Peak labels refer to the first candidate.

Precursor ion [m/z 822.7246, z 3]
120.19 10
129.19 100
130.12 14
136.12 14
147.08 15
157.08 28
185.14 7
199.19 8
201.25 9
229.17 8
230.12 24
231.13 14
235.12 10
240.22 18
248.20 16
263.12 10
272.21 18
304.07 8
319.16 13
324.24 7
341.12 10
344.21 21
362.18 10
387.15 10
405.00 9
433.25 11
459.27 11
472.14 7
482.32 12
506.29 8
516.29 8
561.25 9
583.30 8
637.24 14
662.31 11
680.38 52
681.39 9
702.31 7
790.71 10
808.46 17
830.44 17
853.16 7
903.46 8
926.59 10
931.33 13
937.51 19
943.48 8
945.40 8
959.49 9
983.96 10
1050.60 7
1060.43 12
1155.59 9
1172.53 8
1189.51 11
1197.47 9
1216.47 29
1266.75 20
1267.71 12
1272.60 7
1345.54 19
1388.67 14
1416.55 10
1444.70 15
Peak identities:
immonium F	120.19
a_2 or y_1-H2O	129.19
immonium Y	136.12
y_1	147.08
b_2	157.08
y_2-H2O	230.12
y_2	248.20
b_3	272.21
y_3	319.16
b_4	387.15
y_7^2+	405.00
y_4	482.32
y_5	583.30
y_11^2+	637.24
y_6-H2O	662.31
y_6	680.38
y_6 isotope	681.39
y_7	808.46
y_15^2+	853.16
y_16^2+	926.59
y_8	937.51
y_17^2+ or b_18-H2O^2+	983.96
y_9	1050.60
y_20^2+	1155.59
y_11	1272.60
b_12	1345.54
b_13	1416.55
y_13	1444.70
Putative peptide: GVDDLDFFIGDEAIEKPTYATK plus a sodium ion in place of a proton (+21.982 Da), site not determined
Match confidence: highly likely
From protein: Actin-related protein 3 (ACTR3, P61158)
Residues: 54-75
Protein's organism: Homo sapiens

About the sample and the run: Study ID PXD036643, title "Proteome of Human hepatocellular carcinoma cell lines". Biological source: Homo sapiens. Proteomic profiling of nine commonly used hepatocellular carcinoma cell lines, with each cell line's digest fractionated by high-pH reversed-phase chromatography into six fractions and analysed by data-dependent LC-MS/MS. The aim is a proteome overview of the cell lines and a spectral library for DIA quantification. The runs here are the six fractions of one replicate of the HCCLM3 cell line. Sample conditions: run type: fraction series; strain: HCCLM3; material: cultured cells; health: hepatocellular carcinoma; medium: DMEM with 10% fetal bovine serum; extract: whole-cell lysate tryptic peptides, high-pH reversed-phase fractionated; fraction: 3. Proteins were digested with trypsin. Tandem mass spectra were obtained on Q Exactive HF by means of HCD fragmentation. Low-resolution MS/MS; allow 0.5 m/z on fragment masses.